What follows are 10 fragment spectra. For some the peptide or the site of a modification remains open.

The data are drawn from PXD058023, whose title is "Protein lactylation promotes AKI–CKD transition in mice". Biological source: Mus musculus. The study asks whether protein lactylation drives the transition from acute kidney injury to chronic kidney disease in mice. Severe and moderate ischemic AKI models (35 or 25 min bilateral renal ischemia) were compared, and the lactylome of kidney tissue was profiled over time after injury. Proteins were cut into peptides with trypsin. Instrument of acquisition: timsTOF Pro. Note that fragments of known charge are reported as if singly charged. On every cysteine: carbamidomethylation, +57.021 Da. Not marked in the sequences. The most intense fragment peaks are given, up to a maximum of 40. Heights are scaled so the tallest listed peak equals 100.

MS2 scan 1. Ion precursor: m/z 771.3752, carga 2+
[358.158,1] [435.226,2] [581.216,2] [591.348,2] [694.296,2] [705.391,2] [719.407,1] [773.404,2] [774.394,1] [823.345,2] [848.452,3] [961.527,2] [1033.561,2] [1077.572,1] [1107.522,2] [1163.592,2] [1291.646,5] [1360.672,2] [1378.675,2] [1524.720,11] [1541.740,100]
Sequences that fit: {"YSQSDLEQTK[+86.0368]TR": 0.90}
Calculated monoisotopic mass: 1540.7369 Da
Precursor error: -0.7 ppm
Cleavages seen: 7 of 11
Peaks accounted for: 591.348 -> y4; 719.407 -> y5; 848.452 -> y6; 961.527 -> y7; 1163.592 -> y9; 1291.646 -> y10; 1378.675 -> y11; 581.216 -> b5; 694.296 -> b6; 823.345 -> b7; 1360.672 -> y11-H2O; 1541.740 -> p

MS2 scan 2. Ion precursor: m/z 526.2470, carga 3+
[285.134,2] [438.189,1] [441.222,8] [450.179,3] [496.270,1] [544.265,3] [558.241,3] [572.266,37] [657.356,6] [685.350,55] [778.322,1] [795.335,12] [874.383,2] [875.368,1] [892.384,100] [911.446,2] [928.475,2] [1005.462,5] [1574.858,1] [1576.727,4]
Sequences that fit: none found

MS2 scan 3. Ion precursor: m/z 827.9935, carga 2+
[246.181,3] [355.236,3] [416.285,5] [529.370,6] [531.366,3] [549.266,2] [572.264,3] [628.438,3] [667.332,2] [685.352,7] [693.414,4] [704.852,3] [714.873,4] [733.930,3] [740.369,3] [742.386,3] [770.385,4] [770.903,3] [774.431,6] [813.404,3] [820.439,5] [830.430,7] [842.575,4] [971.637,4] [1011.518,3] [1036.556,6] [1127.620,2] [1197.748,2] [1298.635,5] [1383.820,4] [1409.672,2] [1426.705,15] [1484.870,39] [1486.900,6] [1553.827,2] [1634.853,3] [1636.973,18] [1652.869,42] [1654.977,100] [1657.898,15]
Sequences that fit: {"AVTEGNLQK[+86.0368]VIGIVK": 0.90}
Calculated monoisotopic mass: 1653.9665 Da
Precursor error: +3.6 ppm
Cleavages seen: 10 of 14
Peaks accounted for: 246.181 -> y2; 416.285 -> y4; 529.370 -> y5; 628.438 -> y6; 842.575 -> y7; 1197.748 -> y10; 1383.820 -> y12; 1484.870 -> y13; 572.264 -> b6; 685.352 -> b7; 813.404 -> b8; 733.930 -> y13-H2O 2+; 667.332 -> b7-H2O; 1654.977 -> p

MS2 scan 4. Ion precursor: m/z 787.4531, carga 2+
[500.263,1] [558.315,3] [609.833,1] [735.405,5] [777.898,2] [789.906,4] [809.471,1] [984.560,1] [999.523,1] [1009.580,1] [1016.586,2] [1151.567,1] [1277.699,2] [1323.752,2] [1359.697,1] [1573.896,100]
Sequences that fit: {"HITTLQASFLTKK[+86.0368]": 0.20, "HITTLQASFLTK[+86.0368]K": 0.15}
Peaks accounted for for the first candidate: 809.471 -> y6; 1323.752 -> y11; 999.523 -> b9; 500.263 -> b9 2+; 1573.896 -> p

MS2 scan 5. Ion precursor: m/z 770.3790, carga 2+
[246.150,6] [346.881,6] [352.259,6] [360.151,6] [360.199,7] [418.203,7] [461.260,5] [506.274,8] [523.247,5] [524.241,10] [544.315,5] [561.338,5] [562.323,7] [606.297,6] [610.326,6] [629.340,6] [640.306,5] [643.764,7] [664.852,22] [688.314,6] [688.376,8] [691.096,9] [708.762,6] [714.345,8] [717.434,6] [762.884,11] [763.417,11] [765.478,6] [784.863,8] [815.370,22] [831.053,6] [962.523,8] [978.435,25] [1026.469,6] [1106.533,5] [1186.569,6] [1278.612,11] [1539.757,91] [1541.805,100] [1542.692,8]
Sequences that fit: {"LFSK[+86.0368]YQYFDSR": 0.80}
Peaks accounted for: 524.241 -> y4; 815.370 -> y6; 978.435 -> y7; 640.306 -> y9 2+; 562.323 -> b4; 1278.612 -> b9; 360.151 -> y3-NH3; 544.315 -> b4-H2O; 1539.757 -> p

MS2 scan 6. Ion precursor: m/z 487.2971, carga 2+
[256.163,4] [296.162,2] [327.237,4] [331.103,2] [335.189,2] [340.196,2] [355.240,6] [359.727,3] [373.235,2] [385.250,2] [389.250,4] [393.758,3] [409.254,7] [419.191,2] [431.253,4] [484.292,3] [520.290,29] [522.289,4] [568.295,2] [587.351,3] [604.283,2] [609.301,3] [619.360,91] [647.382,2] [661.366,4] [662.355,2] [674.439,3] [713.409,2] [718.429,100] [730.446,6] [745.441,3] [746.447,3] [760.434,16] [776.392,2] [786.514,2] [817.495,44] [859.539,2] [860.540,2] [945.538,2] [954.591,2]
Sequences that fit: {"GVVVVMK[+86.0368]R": 0.90}
Calculated monoisotopic mass: 972.5790 Da
Precursor error: +0.6 ppm
Cleavages seen: 5 of 7
Peaks accounted for: 389.250 -> y2; 520.290 -> y3; 619.360 -> y4; 718.429 -> y5; 817.495 -> y6; 409.254 -> y6 2+; 256.163 -> b3; 355.240 -> b4; 327.237 -> a4

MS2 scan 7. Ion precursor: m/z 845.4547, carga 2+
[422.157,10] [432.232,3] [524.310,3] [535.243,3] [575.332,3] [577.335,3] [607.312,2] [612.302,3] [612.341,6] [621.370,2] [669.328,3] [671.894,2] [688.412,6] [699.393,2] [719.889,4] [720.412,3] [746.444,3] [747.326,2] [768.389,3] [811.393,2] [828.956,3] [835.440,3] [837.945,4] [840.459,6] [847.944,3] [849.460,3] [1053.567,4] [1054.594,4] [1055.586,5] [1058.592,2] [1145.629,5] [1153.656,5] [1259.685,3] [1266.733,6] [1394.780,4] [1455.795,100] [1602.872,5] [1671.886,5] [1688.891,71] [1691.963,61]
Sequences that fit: {"SFPVNSDVGVLK[+86.0368]WR": 0.90}
Calculated monoisotopic mass: 1688.8886 Da
Precursor error: +3.7 ppm
Cleavages seen: 8 of 13
Peaks accounted for: 575.332 -> y3; 688.412 -> y4; 1058.592 -> y8; 1145.629 -> y9; 1259.685 -> y10; 1455.795 -> y12; 1602.872 -> y13; 747.326 -> b7; 719.889 -> y12-NH3 2+; 612.302 -> internal PVNSDV

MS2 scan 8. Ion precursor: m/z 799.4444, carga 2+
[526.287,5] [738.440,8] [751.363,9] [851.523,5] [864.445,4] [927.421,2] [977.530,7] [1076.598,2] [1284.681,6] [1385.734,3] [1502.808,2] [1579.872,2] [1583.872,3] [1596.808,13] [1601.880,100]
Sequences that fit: {"VLTPEEQLADK[+86.0368]LR": 0.35}
Peaks accounted for: 1284.681 -> y10; 1385.734 -> y11

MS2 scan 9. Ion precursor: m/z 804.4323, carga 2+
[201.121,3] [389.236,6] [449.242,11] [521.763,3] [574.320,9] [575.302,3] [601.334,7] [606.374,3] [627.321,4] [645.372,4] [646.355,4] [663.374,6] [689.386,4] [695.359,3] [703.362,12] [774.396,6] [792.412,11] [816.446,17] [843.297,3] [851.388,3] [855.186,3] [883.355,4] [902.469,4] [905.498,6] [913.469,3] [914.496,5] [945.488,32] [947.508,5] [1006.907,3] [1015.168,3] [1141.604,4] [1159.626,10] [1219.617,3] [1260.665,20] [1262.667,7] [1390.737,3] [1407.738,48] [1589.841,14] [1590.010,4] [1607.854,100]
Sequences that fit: {"SLFTK[+86.0368]ELENALEK": 0.90}
Calculated monoisotopic mass: 1606.8454 Da
Precursor error: +2.9 ppm
Cleavages seen: 8 of 12
Peaks accounted for: 389.236 -> y3; 574.320 -> y5; 703.362 -> y6; 816.446 -> y7; 945.488 -> y8; 1159.626 -> y9; 1260.665 -> y10; 1407.738 -> y11; 201.121 -> b2; 449.242 -> b4; 663.374 -> b5; 792.412 -> b6; 905.498 -> b7; 1219.617 -> b10; 1141.604 -> y9-H2O; 695.359 -> y11-H2O 2+; 774.396 -> b6-H2O; 1607.854 -> p

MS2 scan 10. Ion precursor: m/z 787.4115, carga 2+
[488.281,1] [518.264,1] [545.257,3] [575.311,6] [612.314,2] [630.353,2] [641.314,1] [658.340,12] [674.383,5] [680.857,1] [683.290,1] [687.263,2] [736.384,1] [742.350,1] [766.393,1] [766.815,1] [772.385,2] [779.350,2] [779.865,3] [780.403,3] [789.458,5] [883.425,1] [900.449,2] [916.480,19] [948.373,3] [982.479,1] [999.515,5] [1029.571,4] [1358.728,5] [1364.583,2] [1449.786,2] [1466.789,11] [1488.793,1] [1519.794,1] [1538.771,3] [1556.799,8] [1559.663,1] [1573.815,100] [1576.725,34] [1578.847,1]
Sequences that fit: {"SQDK[+86.0368]LNQVSNNIK": 0.85}
Calculated monoisotopic mass: 1572.8107 Da
Precursor error: -1.5 ppm
Cleavages seen: 7 of 12
Peaks accounted for: 488.281 -> y4; 575.311 -> y5; 674.383 -> y6; 916.480 -> y8; 1029.571 -> y9; 1358.728 -> y11; 545.257 -> b4; 658.340 -> b5; 772.385 -> b6; 900.449 -> b7; 999.515 -> b8; 641.314 -> b5-NH3; 883.425 -> b7-NH3; 982.479 -> b8-NH3; 1573.815 -> p